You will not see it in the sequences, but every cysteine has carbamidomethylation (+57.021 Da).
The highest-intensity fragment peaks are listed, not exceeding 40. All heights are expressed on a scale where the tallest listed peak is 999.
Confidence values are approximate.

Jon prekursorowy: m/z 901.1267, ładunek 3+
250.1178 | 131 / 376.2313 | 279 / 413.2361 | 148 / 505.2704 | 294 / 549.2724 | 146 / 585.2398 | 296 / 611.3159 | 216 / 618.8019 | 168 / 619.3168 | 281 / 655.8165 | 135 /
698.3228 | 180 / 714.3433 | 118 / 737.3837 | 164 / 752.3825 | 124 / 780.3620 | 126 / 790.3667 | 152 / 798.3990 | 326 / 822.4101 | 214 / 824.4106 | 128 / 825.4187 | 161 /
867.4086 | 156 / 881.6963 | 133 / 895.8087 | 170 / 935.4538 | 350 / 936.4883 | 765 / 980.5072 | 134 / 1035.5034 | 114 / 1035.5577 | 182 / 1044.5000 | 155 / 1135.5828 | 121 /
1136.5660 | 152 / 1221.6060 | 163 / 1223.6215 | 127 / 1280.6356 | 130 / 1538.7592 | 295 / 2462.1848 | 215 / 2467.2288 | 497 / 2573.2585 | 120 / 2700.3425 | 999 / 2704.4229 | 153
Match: [Delta:H(2)C(2)]-VIHENFGIVEGLMTTVHSYTATQK
Posterior probability: 0.40
Runners-up: none
Explained peaks:
  376.2313 b3
  505.2704 b4
  611.3159 b11++
  619.3168 b5
  798.3990 y7
  825.4187 b15-H2O++
  935.4538 y8
  936.4883 b8
  1035.5577 b9
  1135.5828 y10
  1221.6060 b11

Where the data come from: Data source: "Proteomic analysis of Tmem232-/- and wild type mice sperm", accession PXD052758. Material from Mus musculus was analysed. The protease used was trypsin. The measurements were made on timsTOF Pro. Fragments with a clear isotope pattern were recalculated as singly charged ions.